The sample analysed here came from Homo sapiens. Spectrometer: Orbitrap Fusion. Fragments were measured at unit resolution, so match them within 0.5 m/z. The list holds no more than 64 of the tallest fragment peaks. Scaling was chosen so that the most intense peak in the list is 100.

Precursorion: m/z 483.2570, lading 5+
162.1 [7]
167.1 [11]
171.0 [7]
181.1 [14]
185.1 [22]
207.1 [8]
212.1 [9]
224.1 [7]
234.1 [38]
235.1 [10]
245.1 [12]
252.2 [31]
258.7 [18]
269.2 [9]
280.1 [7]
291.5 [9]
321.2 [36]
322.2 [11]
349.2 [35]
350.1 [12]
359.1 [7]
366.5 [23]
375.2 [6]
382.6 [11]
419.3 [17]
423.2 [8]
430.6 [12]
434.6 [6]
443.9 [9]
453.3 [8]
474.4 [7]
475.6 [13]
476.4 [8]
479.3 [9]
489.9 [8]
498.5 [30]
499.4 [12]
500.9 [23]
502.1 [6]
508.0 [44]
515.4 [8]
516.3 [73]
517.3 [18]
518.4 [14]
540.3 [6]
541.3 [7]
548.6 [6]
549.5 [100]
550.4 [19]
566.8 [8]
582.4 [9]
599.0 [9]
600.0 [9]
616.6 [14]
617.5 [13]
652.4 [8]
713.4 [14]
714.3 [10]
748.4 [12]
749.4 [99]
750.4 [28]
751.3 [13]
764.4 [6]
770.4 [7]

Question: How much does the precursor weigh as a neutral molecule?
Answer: 2411.249 Da, the result of (m/z minus 1.00728) times 5.

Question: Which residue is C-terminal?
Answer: R (arginine).

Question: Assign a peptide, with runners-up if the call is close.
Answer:
1) M(ox)PGGPK(+8)PGGGPGLSTPGGHPK(+8)PPHR(+10) (0.99)

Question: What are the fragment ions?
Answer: 185.1 (y_1) | 419.3 (y_3) | 516.3 (y_4) | 258.7 (y_4^2+) | 652.4 (y_5) | 749.4 (y_6) | 375.2 (y_6^2+) | 443.9 (y_7^2+) | 500.9 (y_9^2+) | 549.5 (y_10^2+) | 600.0 (y_11^2+) | 245.1 (b_2) | 359.1 (b_4) | 479.3 (b_11^2+) | 508.0 (b_12^2+) | 167.1 (y_1-H2O) | 599.0 (b_14-H2O^2+) | 517.3 (y_4 isotope) | 750.4 (y_6 isotope)

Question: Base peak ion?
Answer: m/z 549.5 is assigned as y_10^2+, that is, the last 10 residues (PGGHPKPPHR), charge 2+.